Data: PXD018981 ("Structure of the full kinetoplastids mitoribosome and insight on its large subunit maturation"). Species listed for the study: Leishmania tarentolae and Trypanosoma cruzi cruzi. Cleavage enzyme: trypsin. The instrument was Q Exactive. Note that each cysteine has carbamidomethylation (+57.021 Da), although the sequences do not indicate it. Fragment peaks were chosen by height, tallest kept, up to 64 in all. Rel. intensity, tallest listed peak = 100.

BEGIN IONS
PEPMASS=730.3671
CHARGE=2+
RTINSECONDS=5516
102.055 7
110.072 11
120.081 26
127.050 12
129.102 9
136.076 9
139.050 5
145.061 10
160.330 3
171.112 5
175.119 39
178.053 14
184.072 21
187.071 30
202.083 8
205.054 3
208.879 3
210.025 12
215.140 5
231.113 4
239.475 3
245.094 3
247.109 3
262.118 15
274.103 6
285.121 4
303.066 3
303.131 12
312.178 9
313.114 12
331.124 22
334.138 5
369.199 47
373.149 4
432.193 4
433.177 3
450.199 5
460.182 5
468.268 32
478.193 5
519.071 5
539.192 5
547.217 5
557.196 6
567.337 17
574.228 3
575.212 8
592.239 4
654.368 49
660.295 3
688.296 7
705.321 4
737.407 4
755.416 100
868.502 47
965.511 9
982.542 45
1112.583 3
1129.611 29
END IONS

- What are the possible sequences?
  {"GSGEFNLTSVVGHR": "99%"}

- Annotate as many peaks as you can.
  imm(E) at 102.06, imm(H) at 110.07, imm(F) at 120.08, b2-H2O at 127.05, b2 at 145.06, y1 at 175.12, b3-H2O at 184.07, GE internal at 187.07, b3 at 202.08, LT internal at 215.14, FN internal at 262.12, SGE internal at 274.10, a4 at 303.13, y2 at 312.18, b4-H2O at 313.11, b4 at 331.12, GEF internal at 334.14, y3 at 369.20, a5 at 450.20, b5-H2O at 460.18, y4 at 468.27, b5 at 478.19, y5 at 567.34, b6-H2O at 574.23, b6-NH3 at 575.21, b6 at 592.24, y6 at 654.37, b7-NH3 at 688.30, b7 at 705.32, y7-H2O at 737.41, y7 at 755.42, y8 at 868.50, y9-NH3 at 965.51, y9 at 982.54, y10-NH3 at 1112.58, y10 at 1129.61

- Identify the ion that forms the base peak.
  Identity of m/z 755.416: y7 - the last 7 residues (TSVVGHR), charge 1+.

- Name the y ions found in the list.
  y1, y2, y3, y4, y5, y6, y7, y8, y9 and y10.

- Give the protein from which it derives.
  Uncharacterized protein (LtaPh_1612200, A0A640KCQ4, Leishmania tarentolae), residues 1712 to 1725.

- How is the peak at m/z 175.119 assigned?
  Assignment for m/z 175.119: y1, i.e. the last residue (R), charge 1+.